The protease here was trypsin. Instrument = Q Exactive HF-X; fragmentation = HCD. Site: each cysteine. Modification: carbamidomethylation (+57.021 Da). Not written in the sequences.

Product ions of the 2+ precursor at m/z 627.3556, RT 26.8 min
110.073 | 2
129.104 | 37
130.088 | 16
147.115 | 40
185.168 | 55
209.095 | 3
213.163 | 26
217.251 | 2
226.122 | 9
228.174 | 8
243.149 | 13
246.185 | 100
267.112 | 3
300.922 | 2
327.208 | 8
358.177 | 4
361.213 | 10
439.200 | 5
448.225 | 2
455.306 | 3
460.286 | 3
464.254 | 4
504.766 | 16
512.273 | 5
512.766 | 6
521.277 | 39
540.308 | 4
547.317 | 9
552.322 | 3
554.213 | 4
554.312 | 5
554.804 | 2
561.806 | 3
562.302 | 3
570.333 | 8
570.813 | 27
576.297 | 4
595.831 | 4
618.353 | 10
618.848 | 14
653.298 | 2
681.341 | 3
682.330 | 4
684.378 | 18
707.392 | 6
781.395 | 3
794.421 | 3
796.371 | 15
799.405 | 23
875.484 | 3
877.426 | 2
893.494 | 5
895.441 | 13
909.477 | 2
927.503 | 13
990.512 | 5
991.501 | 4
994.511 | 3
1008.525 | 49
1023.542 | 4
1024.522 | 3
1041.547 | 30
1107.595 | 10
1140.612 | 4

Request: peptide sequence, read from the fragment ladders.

Precursor record: m/z 627.3556 | charge 2+ | neutral mass 1252.697 Da.

The y ladder begins at 19.018 (water plus a proton) and is read from the C-terminus:
y1 147.115: +128.097 = K
y2 246.185: +99.070 = V
y3 361.213: +115.028 = D
y4 460.286: +99.073 = V
y5 547.317: +87.031 = S
y6 684.378: +137.061 = H
y7 799.405: +115.027 = D
y8 927.503: +128.098 = K
y9 1041.547: +114.044 = N
y10 1140.612: +99.065 = V
Mass difference, last y ion to MH+: 113.09 = L/I

Stepping through the b ions from the N-terminus, beginning from a proton (1.007):
b2 213.163: +212.156 = a gap (could be L/I + V, in either order)
b3 327.208: +114.045 = N
b4 455.306: +128.098 = K
b5 570.333: +115.027 = D
b6 707.392: +137.059 = H
b7 794.421: +87.029 = S
b8 893.494: +99.073 = V
b9 1008.525: +115.031 = D
b10 1107.595: +99.070 = V
Remainder from the last b ion to MH+ minus water: 128.10 = K

matched_peptide = IVNKDHSVDVK; calculated_mass = 1252.678 Da. These steps cannot tell L from I.

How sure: near certain
Explained peaks: 110.073 is imm. H | 129.104 is y1-H2O | 130.088 is y1-NH3 | 147.115 is y1 | 185.168 is a2 | 213.163 is b2 | 228.174 is y2-H2O | 243.149 is int NK | 246.185 is y2 | 327.208 is b3 | 358.177 is int NKD | 361.213 is y3 | 439.200 is int DHSV | 455.306 is b4 | 460.286 is y4 | 464.254 is y8(2+) | 504.766 is b9(2+) | 512.273 is y9-H2O(2+) | 512.766 is y9-NH3(2+) | 521.277 is y9(2+) | 547.317 is y5 | 552.322 is b5-H2O | 561.806 is y10-H2O(2+) | 562.302 is y10-NH3(2+) | 570.333 is b5 | 570.813 is y10(2+) | 618.353 is parent-H2O(2+) | 618.848 is parent-NH3(2+) | 684.378 is y6 | 707.392 is b6 | 781.395 is y7-H2O | 794.421 is b7 | 799.405 is y7 | 875.484 is b8-H2O | 893.494 is b8 | 927.503 is y8 | 990.512 is b9-H2O | 991.501 is b9-NH3 | 1008.525 is b9 | 1023.542 is y9-H2O | 1024.522 is y9-NH3 | 1041.547 is y9 | 1107.595 is b10 | 1140.612 is y10